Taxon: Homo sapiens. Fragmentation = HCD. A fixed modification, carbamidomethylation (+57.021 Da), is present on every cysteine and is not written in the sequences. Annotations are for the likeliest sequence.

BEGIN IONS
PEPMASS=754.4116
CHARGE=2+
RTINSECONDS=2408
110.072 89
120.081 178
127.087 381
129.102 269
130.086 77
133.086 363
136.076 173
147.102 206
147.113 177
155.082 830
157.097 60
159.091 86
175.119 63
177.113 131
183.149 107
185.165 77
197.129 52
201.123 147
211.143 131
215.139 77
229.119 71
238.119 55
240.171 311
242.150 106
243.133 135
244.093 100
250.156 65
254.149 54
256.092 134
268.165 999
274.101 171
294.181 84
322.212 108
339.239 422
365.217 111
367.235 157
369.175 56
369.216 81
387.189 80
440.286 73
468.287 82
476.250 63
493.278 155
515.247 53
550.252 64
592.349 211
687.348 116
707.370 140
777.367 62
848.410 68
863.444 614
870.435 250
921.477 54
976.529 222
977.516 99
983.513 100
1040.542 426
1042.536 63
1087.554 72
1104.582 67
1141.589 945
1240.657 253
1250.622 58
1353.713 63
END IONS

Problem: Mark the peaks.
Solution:
y1: 147.113
y2: 294.181
y3: 365.217
y4: 493.278
y5: 592.349
y6: 707.370
y7: 870.435
y8: 983.513
y9: 1040.542
y10: 1141.589
y11: 1240.657
b2: 155.082
b3: 268.165
b4: 367.235
y1-H2O: 129.102
y1-NH3: 130.086
y4-NH3: 476.250
b3-H2O: 250.156
a2: 127.087
a3: 240.171
a4: 339.239
int. PL-CO: 183.149
int. VT: 201.123
int. PL: 211.143
F immonium: 120.081
Y immonium: 136.076

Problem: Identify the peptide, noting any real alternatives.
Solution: GPLVTGLYDVQAFK (confidence 0.99)

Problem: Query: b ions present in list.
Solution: b2, b3 and b4.